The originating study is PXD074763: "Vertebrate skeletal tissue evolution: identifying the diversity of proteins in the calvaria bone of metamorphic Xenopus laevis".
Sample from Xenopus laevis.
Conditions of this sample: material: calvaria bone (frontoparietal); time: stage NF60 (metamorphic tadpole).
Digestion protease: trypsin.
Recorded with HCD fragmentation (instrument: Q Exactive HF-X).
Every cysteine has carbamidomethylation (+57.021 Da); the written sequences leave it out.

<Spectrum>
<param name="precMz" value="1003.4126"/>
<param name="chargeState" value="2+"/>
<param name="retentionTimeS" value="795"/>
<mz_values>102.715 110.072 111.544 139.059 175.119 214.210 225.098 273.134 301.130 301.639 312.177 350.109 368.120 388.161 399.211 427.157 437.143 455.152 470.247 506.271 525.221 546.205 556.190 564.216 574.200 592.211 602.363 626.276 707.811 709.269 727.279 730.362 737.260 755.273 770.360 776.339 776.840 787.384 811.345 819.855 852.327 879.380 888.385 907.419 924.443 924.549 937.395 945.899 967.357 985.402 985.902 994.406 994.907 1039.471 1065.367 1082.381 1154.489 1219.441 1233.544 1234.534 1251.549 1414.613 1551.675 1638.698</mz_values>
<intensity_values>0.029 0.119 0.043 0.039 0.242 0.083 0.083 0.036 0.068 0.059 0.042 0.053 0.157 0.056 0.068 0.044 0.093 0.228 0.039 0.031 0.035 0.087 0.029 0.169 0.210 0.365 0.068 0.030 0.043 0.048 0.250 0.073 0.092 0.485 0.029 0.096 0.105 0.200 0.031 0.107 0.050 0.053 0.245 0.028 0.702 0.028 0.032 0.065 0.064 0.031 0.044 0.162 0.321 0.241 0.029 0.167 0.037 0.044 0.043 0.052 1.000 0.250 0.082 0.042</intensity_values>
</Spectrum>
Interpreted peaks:
175.119	y1 +R
312.177	y2 +H
399.211	y3 +S
470.247	y4 +A
730.362	y6 +PY
787.384	y7 +G
924.443	y8 +H
1039.471	y9 +D
1154.489	y10 +D
1251.549	y11 +P
626.276	y11++
1414.613	y12 +Y
707.811	y12++
1551.675	y13 +H
776.339	y13++
1638.698	y14 +S
819.855	y14++
888.385	y15++ +H
945.899	y16++ +D
368.120	b3 +DDH
455.152	b4 +S
592.211	b5 +H
755.273	b6 +Y
852.327	b7 +P
967.357	b8 +D
1082.381	b9 +D
1219.441	b10 +H
770.360	y7-NH3
907.419	y8-NH3
1233.544	y11-H2O
1234.534	y11-NH3
811.345	y14-NH3++
879.380	y15-H2O++
350.109	b3-H2O
437.143	b4-H2O
574.200	b5-H2O
737.260	b6-H2O
427.157	a4
564.216	a5
727.279	a6
994.406	p-H2O++
994.907	p-NH3++
225.098	int(HS)
273.134	int(HY-CO)
301.130	int(HY)
388.161	int(SHY)
525.221	int(HSHY)
110.072	immonium H
776.840	y13++ iso1
Putative IDs:
#1 DDHSHYPDDHGPYASHR (confidence 0.99)
PTMs: none
Calculated monoisotopic mass: 2004.8099 Da
Precursor error: +0.4 ppm
Bond coverage: 15 of 16
Order taken from the database: P12-Y13